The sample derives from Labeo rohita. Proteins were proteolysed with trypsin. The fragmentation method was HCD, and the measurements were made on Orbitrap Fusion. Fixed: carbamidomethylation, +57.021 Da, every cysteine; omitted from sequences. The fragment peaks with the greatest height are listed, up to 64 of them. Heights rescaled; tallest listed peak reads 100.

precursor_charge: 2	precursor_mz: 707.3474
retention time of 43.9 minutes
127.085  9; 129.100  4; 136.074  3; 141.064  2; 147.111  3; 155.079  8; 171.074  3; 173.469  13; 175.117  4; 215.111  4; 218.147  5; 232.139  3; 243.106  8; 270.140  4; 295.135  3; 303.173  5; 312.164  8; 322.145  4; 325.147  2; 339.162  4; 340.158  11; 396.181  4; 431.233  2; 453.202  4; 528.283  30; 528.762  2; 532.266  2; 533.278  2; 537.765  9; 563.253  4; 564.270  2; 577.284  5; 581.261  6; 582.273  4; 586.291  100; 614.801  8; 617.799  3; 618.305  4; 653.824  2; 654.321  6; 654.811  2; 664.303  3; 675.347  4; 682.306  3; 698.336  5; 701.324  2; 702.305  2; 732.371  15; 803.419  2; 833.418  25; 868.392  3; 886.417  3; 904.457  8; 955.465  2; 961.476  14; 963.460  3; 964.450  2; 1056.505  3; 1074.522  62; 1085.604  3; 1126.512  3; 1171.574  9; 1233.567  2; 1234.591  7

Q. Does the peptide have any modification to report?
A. Reportable modification: yes; oxidation on P6.

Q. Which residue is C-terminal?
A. It is arginine (R).

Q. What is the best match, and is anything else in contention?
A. GGAGPP(ox)GATGFPGAAGR (prob. 0.90)

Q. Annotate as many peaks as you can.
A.
127.09: int GP-CO
155.08: int GP
171.07: int P(ox)G
175.12: y1
215.11: y2-NH3
232.14: y2
243.11: b4
303.17: y3
312.16: a5
322.15: b5-H2O
325.15: int GPP(ox)G
339.16: int AGPP(ox)
340.16: b5
431.23: y5
453.20: b6
528.28: y6
528.76: y12-H2O 2+
537.77: y12 2+
563.25: b8-H2O
577.28: y13-H2O 2+
581.26: b8
586.29: y13 2+
614.80: y14 2+
664.30: b9-H2O
675.35: y7
682.31: b9
698.34: precursor-H2O 2+
732.37: y8
833.42: y9
868.39: b11-H2O
904.46: y10
961.48: y11
1056.51: y12-H2O
1074.52: y12
1171.57: y13